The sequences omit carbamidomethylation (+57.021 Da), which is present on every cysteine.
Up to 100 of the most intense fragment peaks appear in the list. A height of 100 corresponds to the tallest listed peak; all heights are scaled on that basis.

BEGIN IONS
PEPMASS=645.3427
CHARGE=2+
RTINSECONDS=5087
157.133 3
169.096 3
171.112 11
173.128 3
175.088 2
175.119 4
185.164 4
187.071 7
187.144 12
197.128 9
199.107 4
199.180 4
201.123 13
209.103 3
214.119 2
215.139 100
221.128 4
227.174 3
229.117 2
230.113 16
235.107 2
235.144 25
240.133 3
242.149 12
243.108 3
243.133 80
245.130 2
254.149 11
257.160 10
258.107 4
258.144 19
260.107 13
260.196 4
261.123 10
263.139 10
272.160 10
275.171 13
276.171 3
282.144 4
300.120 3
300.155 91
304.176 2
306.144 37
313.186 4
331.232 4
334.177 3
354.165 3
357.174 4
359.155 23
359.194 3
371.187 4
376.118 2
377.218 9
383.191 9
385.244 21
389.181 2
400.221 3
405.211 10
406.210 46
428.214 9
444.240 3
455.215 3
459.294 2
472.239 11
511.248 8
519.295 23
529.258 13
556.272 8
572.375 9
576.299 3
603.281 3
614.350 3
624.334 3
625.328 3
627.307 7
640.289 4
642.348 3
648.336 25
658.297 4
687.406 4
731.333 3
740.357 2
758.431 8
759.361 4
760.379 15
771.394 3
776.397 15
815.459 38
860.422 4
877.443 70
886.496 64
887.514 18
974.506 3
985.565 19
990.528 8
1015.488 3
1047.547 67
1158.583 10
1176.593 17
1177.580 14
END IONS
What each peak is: 171.112 internal GI; 187.071 internal EG; 215.139 a2; 230.113 internal TQ; 243.133 b2; 245.130 internal IM; 257.160 y2-H2O; 258.107 internal QE; 258.144 y2-NH3; 260.107 internal MQ; 272.160 a3; 275.171 y2; 282.144 b3-H2O; 300.155 b3; 359.155 internal TQE; 389.181 y3-NH3; 400.221 internal GITQ; 406.210 y3; 472.239 internal ITQE; 519.295 y4; 614.350 a6; 624.334 b6-H2O; 642.348 b6; 648.336 y5; 771.394 b7; 776.397 y6; 860.422 y7-NH3; 877.443 y7; 990.528 y8; 1047.547 y9; 1158.583 y10-H2O; 1176.593 y10
First choice: IEGITQEIMQK - 99%
Mass error: +0.9 ppm | Matched intensity: 56% | Cleavages seen: 9 of 10 | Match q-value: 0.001 | Observed mass: 1288.671 Da

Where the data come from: Digestion: trypsin. The spectra were recorded on Q Exactive.